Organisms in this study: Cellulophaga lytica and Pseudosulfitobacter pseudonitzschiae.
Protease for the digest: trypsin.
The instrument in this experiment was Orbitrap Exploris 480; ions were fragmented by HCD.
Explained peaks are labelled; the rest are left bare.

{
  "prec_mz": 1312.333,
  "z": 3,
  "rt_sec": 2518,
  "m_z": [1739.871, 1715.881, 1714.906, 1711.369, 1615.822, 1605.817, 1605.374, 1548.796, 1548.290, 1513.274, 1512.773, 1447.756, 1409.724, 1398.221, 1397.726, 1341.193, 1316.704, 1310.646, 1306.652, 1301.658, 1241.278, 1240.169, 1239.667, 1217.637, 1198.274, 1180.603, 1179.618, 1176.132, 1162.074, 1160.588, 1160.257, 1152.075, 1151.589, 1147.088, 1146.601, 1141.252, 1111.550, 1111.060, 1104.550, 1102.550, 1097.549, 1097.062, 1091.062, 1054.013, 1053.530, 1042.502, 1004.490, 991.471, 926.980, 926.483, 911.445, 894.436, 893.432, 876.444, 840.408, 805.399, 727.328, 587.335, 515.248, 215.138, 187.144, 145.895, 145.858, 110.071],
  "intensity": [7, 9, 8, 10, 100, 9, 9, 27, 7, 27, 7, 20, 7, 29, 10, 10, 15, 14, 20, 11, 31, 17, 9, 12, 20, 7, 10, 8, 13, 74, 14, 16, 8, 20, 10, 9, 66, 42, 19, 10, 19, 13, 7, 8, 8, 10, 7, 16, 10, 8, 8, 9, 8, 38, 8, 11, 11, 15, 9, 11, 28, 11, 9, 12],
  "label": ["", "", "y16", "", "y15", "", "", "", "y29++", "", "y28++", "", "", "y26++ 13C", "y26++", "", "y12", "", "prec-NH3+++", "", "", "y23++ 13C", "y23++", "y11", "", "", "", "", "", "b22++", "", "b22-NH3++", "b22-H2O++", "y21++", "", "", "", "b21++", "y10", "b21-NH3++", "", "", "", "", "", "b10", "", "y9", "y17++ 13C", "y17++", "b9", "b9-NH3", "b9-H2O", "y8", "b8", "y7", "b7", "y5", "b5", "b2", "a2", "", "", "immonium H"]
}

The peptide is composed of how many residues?
Residue count: 37.

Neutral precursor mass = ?
First m/z − 1.00728, then × 3: 3933.977 Da.

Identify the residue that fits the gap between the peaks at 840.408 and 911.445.
Here the gap is 71.037, a match for alanine (A) with its residue mass of 71.037.

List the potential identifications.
{"TIENGPDLAMVNSDKGITNLHVPSDVIIDASMPAMIR": "99%"}

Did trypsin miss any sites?
1, namely after K15.

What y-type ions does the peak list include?
y5, y7, y8, y9, y10, y11, y12, y15, y16, y17, y21, y23, y26, y28 and y29.

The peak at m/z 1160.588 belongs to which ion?
Peak at m/z 1160.588, assigned b22++: the first 22 residues (TIENGPDLAMVNSDKGITNLHV), charge 2+.